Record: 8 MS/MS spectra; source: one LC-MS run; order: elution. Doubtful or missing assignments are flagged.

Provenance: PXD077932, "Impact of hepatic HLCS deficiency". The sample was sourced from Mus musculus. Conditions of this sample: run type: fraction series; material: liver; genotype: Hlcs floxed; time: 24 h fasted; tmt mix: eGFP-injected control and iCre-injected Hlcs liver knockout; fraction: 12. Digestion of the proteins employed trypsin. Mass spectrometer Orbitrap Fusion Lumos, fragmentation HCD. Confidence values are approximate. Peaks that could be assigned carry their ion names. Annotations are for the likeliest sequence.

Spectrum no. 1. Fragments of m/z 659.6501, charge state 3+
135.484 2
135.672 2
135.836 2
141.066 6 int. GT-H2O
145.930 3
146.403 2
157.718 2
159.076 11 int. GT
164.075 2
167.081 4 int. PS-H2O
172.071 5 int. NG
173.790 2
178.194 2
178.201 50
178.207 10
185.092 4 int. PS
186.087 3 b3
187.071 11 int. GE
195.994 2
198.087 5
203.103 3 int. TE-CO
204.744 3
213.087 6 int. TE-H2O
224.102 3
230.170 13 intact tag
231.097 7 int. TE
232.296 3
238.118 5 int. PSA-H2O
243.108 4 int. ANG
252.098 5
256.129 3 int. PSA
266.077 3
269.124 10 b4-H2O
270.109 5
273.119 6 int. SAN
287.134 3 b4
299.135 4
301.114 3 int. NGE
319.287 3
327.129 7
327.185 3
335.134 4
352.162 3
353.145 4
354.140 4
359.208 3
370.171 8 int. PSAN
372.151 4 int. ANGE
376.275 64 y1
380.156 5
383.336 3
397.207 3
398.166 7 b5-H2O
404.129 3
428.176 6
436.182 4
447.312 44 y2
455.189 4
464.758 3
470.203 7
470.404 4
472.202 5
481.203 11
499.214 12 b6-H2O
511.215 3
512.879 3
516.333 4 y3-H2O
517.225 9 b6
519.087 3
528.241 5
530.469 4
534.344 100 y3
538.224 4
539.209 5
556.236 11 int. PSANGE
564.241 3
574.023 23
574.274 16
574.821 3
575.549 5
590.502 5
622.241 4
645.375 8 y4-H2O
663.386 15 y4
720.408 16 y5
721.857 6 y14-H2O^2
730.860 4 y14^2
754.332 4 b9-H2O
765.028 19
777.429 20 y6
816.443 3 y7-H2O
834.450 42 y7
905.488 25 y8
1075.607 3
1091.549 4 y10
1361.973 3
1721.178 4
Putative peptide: AGGTETPSANGEAGGGESAK[TMT6plex] (prob. 0.99)
Elemental formula: C76[13C]4H130N23[15N]O34; Theoretical neutral mass: 1975.9286 Da; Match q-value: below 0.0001; Protein's organism: Mus musculus; Precursor neutral mass: 1975.928 Da

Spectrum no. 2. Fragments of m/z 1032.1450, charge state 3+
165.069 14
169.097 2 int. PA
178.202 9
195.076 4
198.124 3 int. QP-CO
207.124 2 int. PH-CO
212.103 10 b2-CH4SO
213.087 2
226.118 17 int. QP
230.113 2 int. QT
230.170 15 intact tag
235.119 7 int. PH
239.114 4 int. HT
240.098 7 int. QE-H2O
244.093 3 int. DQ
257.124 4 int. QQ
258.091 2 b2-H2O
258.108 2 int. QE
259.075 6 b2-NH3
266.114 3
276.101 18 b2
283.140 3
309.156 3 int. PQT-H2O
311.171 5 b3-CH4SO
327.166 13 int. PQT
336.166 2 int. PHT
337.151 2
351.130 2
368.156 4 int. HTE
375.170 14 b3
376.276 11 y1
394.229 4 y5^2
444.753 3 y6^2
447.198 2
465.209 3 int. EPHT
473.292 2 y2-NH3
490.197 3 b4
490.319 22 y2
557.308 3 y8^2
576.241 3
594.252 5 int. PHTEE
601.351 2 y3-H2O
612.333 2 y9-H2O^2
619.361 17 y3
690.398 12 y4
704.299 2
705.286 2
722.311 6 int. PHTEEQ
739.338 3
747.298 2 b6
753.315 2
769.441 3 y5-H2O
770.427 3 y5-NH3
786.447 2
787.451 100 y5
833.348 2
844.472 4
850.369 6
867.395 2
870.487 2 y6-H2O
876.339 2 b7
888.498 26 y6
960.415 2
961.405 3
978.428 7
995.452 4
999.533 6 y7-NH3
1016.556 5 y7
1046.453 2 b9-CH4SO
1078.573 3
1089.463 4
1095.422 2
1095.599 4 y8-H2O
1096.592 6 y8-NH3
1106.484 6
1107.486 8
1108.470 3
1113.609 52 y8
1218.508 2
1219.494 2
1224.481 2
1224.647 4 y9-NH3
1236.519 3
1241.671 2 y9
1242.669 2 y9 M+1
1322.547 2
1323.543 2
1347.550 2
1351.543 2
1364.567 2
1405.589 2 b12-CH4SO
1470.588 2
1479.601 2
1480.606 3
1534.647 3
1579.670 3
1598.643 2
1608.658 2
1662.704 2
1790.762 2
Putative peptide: M[Oxidation]QVDQEEPHTEEQQQQPQTPAENK[TMT6plex] (prob. 0.99)
Elemental formula: C124[13C]4H201N36[15N]O50S; Theoretical neutral mass: 3093.4148 Da; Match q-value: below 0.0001; Protein's organism: Mus musculus; Precursor neutral mass: 3093.413 Da

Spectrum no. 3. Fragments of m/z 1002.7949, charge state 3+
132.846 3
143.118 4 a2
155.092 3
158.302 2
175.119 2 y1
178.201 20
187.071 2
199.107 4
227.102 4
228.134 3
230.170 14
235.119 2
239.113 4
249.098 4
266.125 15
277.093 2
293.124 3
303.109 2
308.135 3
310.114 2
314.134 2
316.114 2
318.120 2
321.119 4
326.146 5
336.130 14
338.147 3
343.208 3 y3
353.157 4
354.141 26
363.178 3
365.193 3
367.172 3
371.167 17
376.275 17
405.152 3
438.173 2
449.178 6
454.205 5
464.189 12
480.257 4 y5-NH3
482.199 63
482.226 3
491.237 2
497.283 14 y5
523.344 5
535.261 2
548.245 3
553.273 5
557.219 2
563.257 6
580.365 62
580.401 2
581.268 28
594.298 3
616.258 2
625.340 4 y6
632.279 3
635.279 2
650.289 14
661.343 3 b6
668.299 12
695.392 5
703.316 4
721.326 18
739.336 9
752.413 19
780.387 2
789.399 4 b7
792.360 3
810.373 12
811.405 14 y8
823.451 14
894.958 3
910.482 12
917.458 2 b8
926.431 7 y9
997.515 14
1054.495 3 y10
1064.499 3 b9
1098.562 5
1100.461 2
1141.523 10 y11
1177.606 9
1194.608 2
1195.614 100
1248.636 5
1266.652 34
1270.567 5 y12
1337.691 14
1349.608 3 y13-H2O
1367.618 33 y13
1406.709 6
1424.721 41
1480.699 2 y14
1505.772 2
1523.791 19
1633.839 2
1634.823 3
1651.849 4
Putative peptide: AVQPHQQQM[Oxidation]FGEELPESQDGEQPGPAR (prob. 0.90)
Elemental formula: C126H192N38O46S; Theoretical neutral mass: 3005.3574 Da; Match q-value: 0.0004; Protein's organism: Mus musculus; Precursor neutral mass: 3005.363 Da

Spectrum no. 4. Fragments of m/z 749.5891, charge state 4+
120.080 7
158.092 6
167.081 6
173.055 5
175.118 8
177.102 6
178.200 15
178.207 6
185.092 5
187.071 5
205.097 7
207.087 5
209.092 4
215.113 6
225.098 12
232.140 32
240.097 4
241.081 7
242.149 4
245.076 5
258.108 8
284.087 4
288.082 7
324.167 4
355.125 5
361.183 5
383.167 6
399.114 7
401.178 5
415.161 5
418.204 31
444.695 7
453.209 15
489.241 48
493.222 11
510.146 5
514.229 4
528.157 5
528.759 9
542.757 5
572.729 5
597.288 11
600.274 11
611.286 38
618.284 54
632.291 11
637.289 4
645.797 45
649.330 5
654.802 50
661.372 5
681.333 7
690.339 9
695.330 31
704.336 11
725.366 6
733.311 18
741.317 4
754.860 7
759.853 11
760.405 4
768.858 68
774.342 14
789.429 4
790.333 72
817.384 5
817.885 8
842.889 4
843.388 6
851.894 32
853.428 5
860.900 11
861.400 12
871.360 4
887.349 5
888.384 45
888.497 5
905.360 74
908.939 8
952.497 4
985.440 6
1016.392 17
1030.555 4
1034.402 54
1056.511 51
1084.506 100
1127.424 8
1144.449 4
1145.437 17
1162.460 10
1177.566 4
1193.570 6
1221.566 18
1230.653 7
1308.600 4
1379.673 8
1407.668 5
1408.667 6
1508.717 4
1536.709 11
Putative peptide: unassigned
Precursor neutral mass: 2994.327 Da

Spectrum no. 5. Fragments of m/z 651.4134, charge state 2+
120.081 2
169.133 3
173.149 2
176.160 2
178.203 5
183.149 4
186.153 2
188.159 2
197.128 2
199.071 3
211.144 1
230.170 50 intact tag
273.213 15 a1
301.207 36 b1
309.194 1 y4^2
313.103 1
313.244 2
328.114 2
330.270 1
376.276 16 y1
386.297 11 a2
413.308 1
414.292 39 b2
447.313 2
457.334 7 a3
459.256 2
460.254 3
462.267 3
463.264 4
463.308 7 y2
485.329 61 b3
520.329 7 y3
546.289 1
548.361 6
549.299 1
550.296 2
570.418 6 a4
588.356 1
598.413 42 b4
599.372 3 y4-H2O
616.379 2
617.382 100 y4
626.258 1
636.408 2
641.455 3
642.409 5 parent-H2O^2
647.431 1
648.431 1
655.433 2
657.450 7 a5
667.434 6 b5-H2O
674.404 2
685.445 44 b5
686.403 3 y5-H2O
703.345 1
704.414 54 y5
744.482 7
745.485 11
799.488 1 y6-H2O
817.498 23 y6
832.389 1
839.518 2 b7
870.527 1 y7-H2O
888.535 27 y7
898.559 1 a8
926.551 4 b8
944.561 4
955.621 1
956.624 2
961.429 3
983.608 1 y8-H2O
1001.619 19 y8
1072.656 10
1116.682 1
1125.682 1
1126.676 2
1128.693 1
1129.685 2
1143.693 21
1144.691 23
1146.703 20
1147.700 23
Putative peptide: [TMT6plex]-ALALSPGSK[TMT6plex] (prob. 0.99)
Elemental formula: C53[13C]8H106N12[15N]2O16; Theoretical neutral mass: 1300.8120 Da; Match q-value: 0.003; Protein's organism: Mus musculus; Precursor neutral mass: 1300.812 Da

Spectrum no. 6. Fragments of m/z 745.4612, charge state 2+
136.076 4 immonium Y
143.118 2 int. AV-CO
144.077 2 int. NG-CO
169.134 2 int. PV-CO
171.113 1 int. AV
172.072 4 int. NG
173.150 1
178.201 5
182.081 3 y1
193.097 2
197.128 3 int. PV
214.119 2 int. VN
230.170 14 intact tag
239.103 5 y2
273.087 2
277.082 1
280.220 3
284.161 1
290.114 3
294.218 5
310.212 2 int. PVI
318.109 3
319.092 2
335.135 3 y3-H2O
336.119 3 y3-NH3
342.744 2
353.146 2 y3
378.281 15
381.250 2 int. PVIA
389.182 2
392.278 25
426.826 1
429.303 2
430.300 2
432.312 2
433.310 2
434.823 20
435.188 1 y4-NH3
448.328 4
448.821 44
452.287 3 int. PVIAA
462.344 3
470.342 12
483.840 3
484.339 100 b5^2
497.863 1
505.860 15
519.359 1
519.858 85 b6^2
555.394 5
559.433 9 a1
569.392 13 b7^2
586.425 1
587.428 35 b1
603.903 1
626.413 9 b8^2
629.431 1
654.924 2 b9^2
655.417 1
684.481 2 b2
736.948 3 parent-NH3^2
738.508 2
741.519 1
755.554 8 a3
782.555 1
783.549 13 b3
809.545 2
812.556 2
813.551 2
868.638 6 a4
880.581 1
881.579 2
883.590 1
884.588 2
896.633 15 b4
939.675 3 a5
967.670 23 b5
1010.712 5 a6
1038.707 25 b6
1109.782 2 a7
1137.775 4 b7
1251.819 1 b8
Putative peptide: [TMT6plex]-K[TMT6plex]PVIAAVNGY (prob. 0.99)
Elemental formula: C64[13C]8H118N14[15N]2O17; Theoretical neutral mass: 1488.9070 Da; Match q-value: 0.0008; Precursor neutral mass: 1488.908 Da

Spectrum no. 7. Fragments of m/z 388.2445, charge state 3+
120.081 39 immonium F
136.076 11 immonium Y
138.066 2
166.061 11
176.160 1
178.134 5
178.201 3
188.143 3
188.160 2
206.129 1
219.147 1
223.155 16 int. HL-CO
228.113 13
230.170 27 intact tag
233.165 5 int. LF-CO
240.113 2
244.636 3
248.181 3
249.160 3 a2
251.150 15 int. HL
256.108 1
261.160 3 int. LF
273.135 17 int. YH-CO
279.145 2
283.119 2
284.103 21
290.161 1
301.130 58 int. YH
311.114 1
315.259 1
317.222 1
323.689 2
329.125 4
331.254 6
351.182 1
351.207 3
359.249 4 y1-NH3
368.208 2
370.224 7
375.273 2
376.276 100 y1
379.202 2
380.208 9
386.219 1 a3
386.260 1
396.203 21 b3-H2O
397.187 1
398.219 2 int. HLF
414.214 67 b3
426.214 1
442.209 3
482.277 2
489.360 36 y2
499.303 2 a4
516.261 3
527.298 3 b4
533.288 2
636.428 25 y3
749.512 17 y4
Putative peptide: LYHLFLK[TMT6plex] (prob. 0.95)
Elemental formula: C56[13C]4H92N11[15N]O11; Theoretical neutral mass: 1161.7113 Da; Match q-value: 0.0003; Protein's organism: Mus musculus; Precursor neutral mass: 1161.712 Da

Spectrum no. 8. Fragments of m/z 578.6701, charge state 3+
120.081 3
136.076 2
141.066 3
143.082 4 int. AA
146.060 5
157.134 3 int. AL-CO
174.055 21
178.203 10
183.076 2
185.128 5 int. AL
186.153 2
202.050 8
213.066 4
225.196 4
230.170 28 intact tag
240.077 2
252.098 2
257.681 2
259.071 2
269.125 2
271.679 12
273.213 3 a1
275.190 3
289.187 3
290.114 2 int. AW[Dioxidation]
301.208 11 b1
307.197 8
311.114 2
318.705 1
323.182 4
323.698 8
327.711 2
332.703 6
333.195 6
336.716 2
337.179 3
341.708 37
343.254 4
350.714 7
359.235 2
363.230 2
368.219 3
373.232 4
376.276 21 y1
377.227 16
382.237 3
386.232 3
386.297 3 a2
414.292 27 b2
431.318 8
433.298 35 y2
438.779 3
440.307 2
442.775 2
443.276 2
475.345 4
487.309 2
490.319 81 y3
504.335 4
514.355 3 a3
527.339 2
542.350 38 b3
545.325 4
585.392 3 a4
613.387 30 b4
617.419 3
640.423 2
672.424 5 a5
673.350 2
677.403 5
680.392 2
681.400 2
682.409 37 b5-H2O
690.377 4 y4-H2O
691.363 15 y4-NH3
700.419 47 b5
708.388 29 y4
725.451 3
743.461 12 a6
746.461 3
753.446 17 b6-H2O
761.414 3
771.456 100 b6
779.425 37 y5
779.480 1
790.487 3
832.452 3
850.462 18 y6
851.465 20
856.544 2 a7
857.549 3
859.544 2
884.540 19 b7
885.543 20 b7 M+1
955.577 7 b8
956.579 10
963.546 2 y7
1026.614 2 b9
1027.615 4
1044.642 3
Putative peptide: [TMT6plex]-ALQASALAAW[Dioxidation]GGK[TMT6plex] (prob. 0.90)
Elemental formula: C72[13C]8H130N18[15N]2O22; Theoretical neutral mass: 1732.9878 Da; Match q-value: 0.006; Protein's organism: Mus musculus; Precursor neutral mass: 1732.988 Da